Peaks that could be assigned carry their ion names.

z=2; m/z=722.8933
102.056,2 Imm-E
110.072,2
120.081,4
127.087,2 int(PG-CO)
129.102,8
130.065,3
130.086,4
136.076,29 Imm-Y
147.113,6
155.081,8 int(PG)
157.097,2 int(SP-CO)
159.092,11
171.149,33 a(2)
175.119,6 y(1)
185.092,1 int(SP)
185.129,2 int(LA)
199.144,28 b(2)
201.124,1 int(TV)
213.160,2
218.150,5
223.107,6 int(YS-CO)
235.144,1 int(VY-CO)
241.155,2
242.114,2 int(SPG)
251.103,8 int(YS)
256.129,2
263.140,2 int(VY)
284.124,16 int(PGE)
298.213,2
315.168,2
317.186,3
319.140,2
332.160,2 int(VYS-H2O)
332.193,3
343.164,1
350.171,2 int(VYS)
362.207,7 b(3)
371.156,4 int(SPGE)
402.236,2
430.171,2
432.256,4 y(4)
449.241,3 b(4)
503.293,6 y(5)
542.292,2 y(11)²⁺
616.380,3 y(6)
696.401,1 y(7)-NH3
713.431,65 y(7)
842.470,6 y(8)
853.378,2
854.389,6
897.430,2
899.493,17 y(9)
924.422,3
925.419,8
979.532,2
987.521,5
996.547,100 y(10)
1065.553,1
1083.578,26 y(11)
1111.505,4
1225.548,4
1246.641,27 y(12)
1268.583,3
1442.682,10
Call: VVYSPGEPLAGTVR (high, 99%)
Mods: none; Molecular formula: C65H105N17O20; Mass error: -0.1 ppm; Explained intensity: 79%; Backbone bonds with an ion: 10 of 13; Protein match: Arrestin domain-containing protein 1 (ARRDC1, Q8N5I2); Location: 16-29; Measured neutral mass: 1443.772 Da; Order taken from the database: G11-V13

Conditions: Sample source (organism): Homo sapiens. Sample conditions: strain: MCF7; material: whole cell lysate; extract: affinity pull-down on immobilised UNC0965 (biotinylated UNC0638). Proteolytic enzyme: trypsin. Data acquired on Q Exactive. Fragment peaks have been charge-reduced to 1+ wherever their charge could be determined.